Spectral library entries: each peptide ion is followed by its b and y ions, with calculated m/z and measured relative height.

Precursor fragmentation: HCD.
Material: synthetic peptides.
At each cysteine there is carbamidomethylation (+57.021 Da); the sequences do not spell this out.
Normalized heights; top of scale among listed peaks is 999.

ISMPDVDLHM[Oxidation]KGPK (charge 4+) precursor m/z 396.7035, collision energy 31
  (147.113,358) y1
  (201.123,999) b2
  (244.166,539) y2
  (301.187,628) y3
  (332.164,59) b3
  (357.192,535) y6++
  (413.734,685) y7++
  (418.217,423) y11+++
  (429.282,299) y4
  (471.247,694) y8++
  (520.781,440) y9++
  (544.244,200) b5
  (576.317,444) y5
  (578.295,412) y10++
  (626.821,769) y11++
  (713.376,393) y6
  (826.460,69) y7
  (941.487,141) y8

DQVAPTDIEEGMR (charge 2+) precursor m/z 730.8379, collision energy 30
  (175.119,27) y1
  (244.093,999) b2
  (306.159,4) y2
  (343.161,540) b3
  (363.181,55) y3
  (414.198,99) b4
  (492.223,40) y4
  (511.251,3) b5
  (524.242,183) y9++
  (559.761,49) y10++
  (621.266,42) y5
  (673.324,2) y12++
  (734.350,88) y6
  (849.377,44) y7
  (950.425,51) y8
  (1047.478,890) y9
  (1118.515,346) y10
  (1217.583,126) y11

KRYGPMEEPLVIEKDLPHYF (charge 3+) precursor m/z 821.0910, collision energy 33
  (166.086,322) y1
  (285.203,82) b2
  (329.150,296) y2
  (367.194,124) b6++
  (431.716,182) b7++
  (466.208,369) y3
  (496.237,527) b8++
  (544.763,999) b9++
  (563.261,864) y4
  (581.301,98) y9++
  (601.305,760) b10++
  (630.835,87) y10++
  (650.840,486) b11++
  (676.345,133) y5
  (733.381,185) b6
  (771.903,64) b13++
  (791.372,113) y6
  (862.424,444) b7
  (893.464,189) b15++
  (919.467,275) y7
  (930.466,101) y15++
  (950.006,101) b16++
  (991.467,849) b8
  (998.532,59) b17++
  (1048.510,267) y8
  (1067.062,100) b18++
  (1161.594,259) y9
  (1201.603,217) b10
  (1260.662,129) y10
  (1300.672,153) b11

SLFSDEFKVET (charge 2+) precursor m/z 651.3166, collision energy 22
  (120.066,378) y1
  (201.123,816) b2
  (249.108,206) y2
  (348.192,418) b3
  (434.208,2) y7++
  (435.224,119) b4
  (476.271,176) y4
  (477.724,71) y8++
  (477.732,71) b8++
  (527.266,78) b9++
  (550.251,80) b5
  (551.259,999) y9++
  (591.787,508) b10++
  (607.801,35) y10++
  (623.340,195) y5
  (679.293,88) b6
  (752.383,134) y6
  (826.362,91) b7
  (867.409,223) y7
  (954.441,685) y8
  (954.457,685) b8
  (1053.525,371) b9
  (1101.510,585) y9
  (1182.568,308) b10

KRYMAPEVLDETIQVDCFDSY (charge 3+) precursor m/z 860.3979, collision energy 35
  (182.081,999) y1
  (269.113,648) y2
  (285.203,32) b2
  (374.202,25) b6++
  (384.140,32) y3
  (438.723,158) b7++
  (488.258,200) b8++
  (544.800,77) b9++
  (579.307,87) b4
  (602.313,178) b10++
  (650.344,295) b5
  (666.834,149) b11++
  (717.358,254) b12++
  (773.900,111) b13++
  (837.930,175) b14++
  (876.440,214) b7
  (887.464,84) b15++
  (944.977,100) b16++
  (975.508,170) b8
  (1024.993,29) b17++
  (1088.592,98) b9
  (1203.619,99) b10
  (1332.662,38) b11

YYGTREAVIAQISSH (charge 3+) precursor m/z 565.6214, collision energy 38
  (156.077,999) y1
  (222.116,4) y4++
  (243.109,401) y2
  (286.145,8) y5++
  (327.134,44) b2
  (330.141,482) y3
  (384.155,9) b3
  (385.677,11) b6++
  (421.196,18) b7++
  (443.225,227) y4
  (571.283,53) y5
  (641.304,19) b5
  (642.321,186) y6
  (684.865,83) y13++
  (755.405,45) y7
  (766.397,26) y14++
  (770.347,38) b6
  (841.384,184) b7
  (854.473,9) y8
  (940.452,284) b8
  (1053.536,47) b9
  (1054.553,26) y10
  (1124.573,22) b10
  (1252.632,10) b11

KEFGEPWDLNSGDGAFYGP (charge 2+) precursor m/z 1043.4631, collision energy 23
  (116.071,333) y1
  (173.092,559) y2
  (336.155,679) y3
  (483.224,260) y4
  (591.277,911) b5
  (688.330,62) b6
  (766.836,114) b14++
  (783.331,122) y8
  (802.355,699) b15++
  (870.363,158) y9
  (874.409,180) b7
  (875.889,940) b16++
  (957.421,999) b17++
  (984.406,153) y10
  (985.931,787) b18++
  (989.436,264) b8
  (1097.490,91) y11
  (1102.520,230) b9
  (1216.563,190) b10
  (1495.649,91) y14